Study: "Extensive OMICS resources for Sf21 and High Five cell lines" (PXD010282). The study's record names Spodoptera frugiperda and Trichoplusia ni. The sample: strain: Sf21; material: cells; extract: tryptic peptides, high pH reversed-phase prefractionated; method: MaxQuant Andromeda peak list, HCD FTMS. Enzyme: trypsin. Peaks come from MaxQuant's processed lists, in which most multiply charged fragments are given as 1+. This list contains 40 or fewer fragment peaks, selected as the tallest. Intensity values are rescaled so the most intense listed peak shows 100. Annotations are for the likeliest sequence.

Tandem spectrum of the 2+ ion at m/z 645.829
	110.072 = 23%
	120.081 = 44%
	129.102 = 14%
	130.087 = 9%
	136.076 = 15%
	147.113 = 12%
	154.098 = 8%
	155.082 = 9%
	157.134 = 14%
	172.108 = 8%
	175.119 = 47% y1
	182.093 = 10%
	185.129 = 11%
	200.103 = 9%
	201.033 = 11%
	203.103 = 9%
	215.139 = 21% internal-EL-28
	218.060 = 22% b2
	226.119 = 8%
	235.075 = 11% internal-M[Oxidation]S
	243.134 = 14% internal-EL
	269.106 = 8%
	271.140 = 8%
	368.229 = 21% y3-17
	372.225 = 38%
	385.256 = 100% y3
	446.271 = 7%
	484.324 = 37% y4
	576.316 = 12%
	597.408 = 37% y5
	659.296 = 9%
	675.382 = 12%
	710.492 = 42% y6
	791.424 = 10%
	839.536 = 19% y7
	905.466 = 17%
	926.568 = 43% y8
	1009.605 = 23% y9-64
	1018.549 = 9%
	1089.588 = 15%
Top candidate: GC[Carbamidomethyl]M[Oxidation]SELLVPLR, probability 99%
Monoisotopic mass: 1289.6472 Da; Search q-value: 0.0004; Neutral mass: 1289.643 Da; Order not shown by the fragments: G1-C2, P9-L10